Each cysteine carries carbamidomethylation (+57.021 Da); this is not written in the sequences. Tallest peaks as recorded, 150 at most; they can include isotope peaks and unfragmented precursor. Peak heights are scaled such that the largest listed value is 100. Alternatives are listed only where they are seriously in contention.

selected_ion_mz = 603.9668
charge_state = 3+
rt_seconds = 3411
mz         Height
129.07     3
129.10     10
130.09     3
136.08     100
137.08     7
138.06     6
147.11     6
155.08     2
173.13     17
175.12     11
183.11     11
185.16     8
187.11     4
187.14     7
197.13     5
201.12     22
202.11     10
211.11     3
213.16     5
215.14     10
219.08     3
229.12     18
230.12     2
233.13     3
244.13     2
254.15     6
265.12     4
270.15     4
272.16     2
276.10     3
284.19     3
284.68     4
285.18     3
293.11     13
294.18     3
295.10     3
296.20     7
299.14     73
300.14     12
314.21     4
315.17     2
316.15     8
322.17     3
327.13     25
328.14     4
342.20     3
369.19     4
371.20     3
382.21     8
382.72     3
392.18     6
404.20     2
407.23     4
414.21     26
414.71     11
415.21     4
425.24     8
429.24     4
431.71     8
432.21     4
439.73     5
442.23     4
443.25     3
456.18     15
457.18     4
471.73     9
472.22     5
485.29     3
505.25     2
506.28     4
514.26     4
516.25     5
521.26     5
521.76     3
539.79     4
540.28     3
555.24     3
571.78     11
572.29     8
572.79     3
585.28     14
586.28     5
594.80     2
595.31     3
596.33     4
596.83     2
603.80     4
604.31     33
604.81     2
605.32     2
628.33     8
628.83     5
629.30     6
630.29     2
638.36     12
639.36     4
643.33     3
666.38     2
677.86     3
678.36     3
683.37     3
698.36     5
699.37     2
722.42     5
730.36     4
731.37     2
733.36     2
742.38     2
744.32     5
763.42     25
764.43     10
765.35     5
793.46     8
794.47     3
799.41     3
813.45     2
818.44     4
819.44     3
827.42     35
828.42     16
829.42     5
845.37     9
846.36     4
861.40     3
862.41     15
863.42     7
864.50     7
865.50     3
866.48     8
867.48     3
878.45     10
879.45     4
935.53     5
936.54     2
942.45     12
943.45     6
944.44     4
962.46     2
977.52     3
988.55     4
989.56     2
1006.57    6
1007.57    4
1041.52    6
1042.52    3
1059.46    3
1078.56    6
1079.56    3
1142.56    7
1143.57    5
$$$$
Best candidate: YYEVITVDPSHM(ox)AIR [0.99]
Modifications: oxidation on M12
Molecular formula: C81H124N20O25S
Calculated monoisotopic mass: 1808.8767 Da
Explained intensity: 62%
Source protein: Ribosomal protein L15 (Esi_0005_0174, D8LNT0)
Position in protein: 129-143
Observed mass: 1808.879 Da
Residues whose order the peaks leave open: M12-I14
Matched peaks: 175.12: y1 | 506.28: y4 | 643.33: y5 | 322.17: y5^2 | 730.36: y6 | 827.42: y7 | 414.21: y7^2 | 942.45: y8 | 471.73: y8^2 | 1041.52: y9 | 521.26: y9^2 | 1142.56: y10 | 571.78: y10^2 | 628.33: y11^2 | 677.86: y12^2 | 742.38: y13^2 | 327.13: b2 | 456.18: b3 | 555.24: b4 | 763.42: y7-CH4SO | 382.21: y7-CH4SO^2 | 878.45: y8-CH4SO | 439.73: y8-CH4SO^2 | 977.52: y9-CH4SO | 1078.56: y10-CH4SO | 539.79: y10-CH4SO^2 | 596.33: y11-CH4SO^2 | 299.14: a2 | 185.16: VI-CO internal | 187.14: IT-CO internal | 197.13: IT-H2O internal | 211.11: EV-H2O internal | 213.16: VI internal | 215.14: IT internal | 219.08: M(ox)A internal | 229.12: EV internal | 265.12: YE-CO internal | 293.11: YE internal | 296.20: VIT-H2O internal | 314.21: VIT internal | 316.15: TVD internal | 342.20: EVI internal | 392.18: YEV internal | 429.24: ITVD internal | 443.25: EVIT internal | 136.08: Y immonium | 137.08: Y immonium 13C | 230.12: EV internal 13C | 300.14: a2 13C | 328.14: b2 13C | 382.72: y7-CH4SO^2 13C | 414.71: y7^2 13C | 415.21: y7^2 13C2 | 457.18: b3 13C | 472.22: y8^2 13C | 521.76: y9^2 13C | 540.28: y10-CH4SO^2 13C | 572.29: y10^2 13C | 572.79: y10^2 13C2 | 596.83: y11-CH4SO^2 13C | 628.83: y11^2 13C | 678.36: y12^2 13C | 731.37: y6 13C | 764.43: y7-CH4SO 13C | 828.42: y7 13C | 829.42: y7 13C2 | 879.45: y8-CH4SO 13C | 943.45: y8 13C | 944.44: y8 13C2 | 1042.52: y9 13C | 1079.56: y10-CH4SO 13C | 1143.57: y10 13C
Likely also present: VTAAAASTFLVR [z=2] - 201.12: b2 | 722.42: y6 | 793.46: y7 | 935.53: y9 | 1006.57: y10

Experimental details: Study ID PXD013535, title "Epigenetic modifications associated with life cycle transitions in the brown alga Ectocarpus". The material is from Ectocarpus siliculosus. Recorded for this sample: strain: Ec32; material: histones from isolated nuclei; extract: acid-extracted histones, SDS-PAGE gel band, protease digest. The protease here was trypsin. Instrument and fragmentation method: Q Exactive HF-X, HCD.